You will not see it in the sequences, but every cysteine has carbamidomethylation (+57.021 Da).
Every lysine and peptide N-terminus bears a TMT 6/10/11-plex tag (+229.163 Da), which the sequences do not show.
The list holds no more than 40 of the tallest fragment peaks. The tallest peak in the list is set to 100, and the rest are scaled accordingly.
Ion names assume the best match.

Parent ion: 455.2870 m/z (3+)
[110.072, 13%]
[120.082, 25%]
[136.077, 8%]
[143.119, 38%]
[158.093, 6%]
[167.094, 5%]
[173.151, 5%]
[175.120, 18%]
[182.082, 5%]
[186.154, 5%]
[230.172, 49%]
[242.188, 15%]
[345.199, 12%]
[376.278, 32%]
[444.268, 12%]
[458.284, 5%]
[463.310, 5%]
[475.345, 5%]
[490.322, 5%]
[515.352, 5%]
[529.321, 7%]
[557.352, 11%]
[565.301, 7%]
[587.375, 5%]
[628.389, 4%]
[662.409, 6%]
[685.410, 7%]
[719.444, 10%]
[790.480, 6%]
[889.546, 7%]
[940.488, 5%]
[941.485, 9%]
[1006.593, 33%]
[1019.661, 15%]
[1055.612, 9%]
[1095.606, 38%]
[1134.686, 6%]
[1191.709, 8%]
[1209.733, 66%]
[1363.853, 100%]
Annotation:
F immonium 120.082
whole tag 230.172
b1 345.199
y1 376.278
b2 444.268
y2-NH3 515.352
b3 557.352
b4 628.389
b5 685.410
y4-NH3 719.444
y5-NH3 790.480
y7 1019.661
p 1363.853
Match: DVLAGFRK (99%)
PTMs: only the fixed ones
Elemental formula: C57[13C]8H108N14[15N]2O15
Precursor mass error: +0.2 ppm
Intensity explained: 46%
Bonds covered: 6 of 7
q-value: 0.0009
Measured neutral mass: 1362.839 Da

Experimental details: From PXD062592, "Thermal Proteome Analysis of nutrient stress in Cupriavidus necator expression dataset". The sample was sourced from Cupriavidus necator H16. The sample: strain: H16; material: cells. Proteolysis was carried out with trypsin. Instrument for these spectra: Q Exactive. Processing: isotope clusters collapsed and converted to charge 1; other peaks left as measured.